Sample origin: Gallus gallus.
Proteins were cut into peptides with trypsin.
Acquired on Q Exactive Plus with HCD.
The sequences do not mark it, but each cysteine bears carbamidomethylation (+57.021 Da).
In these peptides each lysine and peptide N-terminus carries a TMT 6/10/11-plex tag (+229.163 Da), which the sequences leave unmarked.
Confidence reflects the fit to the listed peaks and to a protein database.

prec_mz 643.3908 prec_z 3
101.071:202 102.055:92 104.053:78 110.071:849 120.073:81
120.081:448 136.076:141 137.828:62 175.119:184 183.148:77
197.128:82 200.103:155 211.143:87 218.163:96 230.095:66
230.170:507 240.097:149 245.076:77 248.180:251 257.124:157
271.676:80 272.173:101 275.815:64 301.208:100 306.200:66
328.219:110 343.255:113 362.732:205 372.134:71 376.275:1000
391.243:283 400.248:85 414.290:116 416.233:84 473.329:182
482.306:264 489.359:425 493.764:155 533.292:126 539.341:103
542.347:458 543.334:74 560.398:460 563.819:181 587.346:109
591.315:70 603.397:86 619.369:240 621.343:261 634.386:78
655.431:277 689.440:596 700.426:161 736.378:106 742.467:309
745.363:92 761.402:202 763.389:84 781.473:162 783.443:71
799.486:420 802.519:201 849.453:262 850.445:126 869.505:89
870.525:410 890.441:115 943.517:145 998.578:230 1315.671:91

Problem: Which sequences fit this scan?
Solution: AIQLSGAQQLEALK (confidence 99%)

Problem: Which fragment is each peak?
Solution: 376.275 is y1 | 689.440 is y4 | 230.170 is cleaved tag | 560.398 is y3 | 542.347 is b3 | 489.359 is y2 | 799.486 is b6 | 870.525 is b7 | 742.467 is b5 | 655.431 is b4 | 998.578 is b8 | 101.071 is Q immonium | 802.519 is y5 | 781.473 is b6-H2O | 257.124 is int GAQ | 414.290 is b2 | 301.208 is b1 | 102.055 is E immonium